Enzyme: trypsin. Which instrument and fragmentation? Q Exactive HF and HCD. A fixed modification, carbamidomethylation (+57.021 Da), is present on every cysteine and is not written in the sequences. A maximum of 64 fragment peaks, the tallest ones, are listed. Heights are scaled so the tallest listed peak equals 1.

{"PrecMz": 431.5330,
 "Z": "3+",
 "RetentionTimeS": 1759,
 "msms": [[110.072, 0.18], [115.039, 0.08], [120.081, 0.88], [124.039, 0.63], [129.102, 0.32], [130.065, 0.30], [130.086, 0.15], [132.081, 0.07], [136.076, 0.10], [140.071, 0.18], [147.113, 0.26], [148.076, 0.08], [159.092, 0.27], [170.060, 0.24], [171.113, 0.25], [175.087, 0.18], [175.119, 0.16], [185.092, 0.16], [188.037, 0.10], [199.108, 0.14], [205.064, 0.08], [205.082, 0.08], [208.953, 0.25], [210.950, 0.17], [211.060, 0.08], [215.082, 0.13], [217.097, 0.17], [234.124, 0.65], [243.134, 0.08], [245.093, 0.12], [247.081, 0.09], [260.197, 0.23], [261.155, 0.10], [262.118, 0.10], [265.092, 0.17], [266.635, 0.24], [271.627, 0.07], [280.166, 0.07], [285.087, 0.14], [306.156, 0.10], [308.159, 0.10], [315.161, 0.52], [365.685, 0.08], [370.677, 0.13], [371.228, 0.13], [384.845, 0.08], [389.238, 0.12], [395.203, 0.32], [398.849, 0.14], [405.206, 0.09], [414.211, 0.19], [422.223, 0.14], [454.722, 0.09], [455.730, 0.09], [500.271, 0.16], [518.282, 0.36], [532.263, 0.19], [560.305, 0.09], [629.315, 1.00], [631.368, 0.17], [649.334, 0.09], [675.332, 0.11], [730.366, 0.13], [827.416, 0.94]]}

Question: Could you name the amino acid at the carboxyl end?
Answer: Residue: arginine (R).

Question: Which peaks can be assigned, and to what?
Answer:
ion	m/z
y5	629.32
y7	827.42
imm F	120.08
a2	234.12
y5^2	315.16
y3	395.20
int(PT-CO)	171.11
y4^2	266.64
y4	532.26
y7^2	414.21
imm H	110.07
y1	175.12
int(PT)	199.11
y6	730.37
b2-NH3	245.09
b2	262.12
imm Y	136.08
y7-H2O^2	405.21
y6^2	365.69
int(GM(ox))	205.06

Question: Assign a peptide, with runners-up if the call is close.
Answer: NFGM(ox)PTPHGYR
ID confidence: firm, 99%

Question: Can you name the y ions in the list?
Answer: y1, y3, y4, y5, y6 and y7.

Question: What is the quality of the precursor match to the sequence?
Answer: The mass error is +0.3 ppm, as the calculated m/z is 431.5329.

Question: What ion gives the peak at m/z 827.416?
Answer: m/z 827.416: y7, the last 7 residues (PTPHGYR), charge 1+.

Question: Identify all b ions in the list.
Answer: b2.